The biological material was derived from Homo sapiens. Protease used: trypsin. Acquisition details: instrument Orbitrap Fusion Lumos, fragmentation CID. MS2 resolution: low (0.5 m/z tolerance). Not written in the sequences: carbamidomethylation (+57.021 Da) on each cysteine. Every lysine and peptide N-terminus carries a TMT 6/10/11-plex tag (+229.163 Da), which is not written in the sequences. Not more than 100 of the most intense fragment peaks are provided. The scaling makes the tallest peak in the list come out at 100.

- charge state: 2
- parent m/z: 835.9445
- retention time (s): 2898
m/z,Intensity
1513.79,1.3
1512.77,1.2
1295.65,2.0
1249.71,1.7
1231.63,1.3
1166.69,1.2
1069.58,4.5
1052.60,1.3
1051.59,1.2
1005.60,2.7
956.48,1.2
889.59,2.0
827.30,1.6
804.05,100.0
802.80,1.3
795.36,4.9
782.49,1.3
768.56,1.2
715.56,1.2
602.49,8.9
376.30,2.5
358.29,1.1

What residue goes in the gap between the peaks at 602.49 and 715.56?
The residue mass of leucine or isoleucine (L/I) is 113.08, which matches the gap of 113.07.

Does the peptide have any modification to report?
Yes, this peptide has oxidation on M2.

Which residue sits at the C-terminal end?
Lysine, i.e. K.

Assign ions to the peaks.
376.30	y1
602.49	y3
715.56	y4
956.48	b6
1069.58	b7
1295.65	b9
1051.59	b7-H2O

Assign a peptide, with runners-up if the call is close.
QM(ox)NYSSLPEK
Probability correct: 99%